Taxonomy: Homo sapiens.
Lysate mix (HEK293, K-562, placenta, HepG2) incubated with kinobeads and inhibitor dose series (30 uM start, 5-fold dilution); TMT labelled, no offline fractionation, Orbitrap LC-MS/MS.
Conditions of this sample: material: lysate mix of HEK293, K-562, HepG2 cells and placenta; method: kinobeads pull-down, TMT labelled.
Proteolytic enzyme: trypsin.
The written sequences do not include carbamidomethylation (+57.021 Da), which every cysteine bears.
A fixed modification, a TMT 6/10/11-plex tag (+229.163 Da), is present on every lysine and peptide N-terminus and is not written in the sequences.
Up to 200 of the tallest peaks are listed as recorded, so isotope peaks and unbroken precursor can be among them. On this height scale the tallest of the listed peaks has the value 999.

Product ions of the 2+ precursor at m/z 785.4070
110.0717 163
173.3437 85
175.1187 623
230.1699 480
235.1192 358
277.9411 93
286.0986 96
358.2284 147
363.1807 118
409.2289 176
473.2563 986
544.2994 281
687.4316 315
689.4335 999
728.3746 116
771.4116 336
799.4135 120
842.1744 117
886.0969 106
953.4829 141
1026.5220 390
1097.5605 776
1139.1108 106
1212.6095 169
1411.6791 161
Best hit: QDAPSAPGHAPHR
Estimated confidence: 0.99
Runners-up: -
Mods: only the fixed ones
Molecular formula: C64[13C]4H105N22[15N]O20
Monoisotopic mass: 1568.8011 Da
Protein match: Serine/threonine-protein kinase D2 (PRKD2, Q9BZL6)
Cleavage: one end was not made by the enzyme
Residues the ladder does not order: P4-S5, P7-G8, H9-A10, P11-H12
Fragment ions:
m/z 110.0717: Imm-H
m/z 175.1187: y1
m/z 230.1699: whole tag
m/z 235.1192: internal-PH
m/z 358.2284: b1
m/z 409.2289: y3
m/z 473.2563: b2
m/z 544.2994: b3
m/z 728.3746: b5
m/z 771.4116: y7
m/z 799.4135: b6
m/z 953.4829: b8
m/z 1026.5220: y10
m/z 1097.5605: y11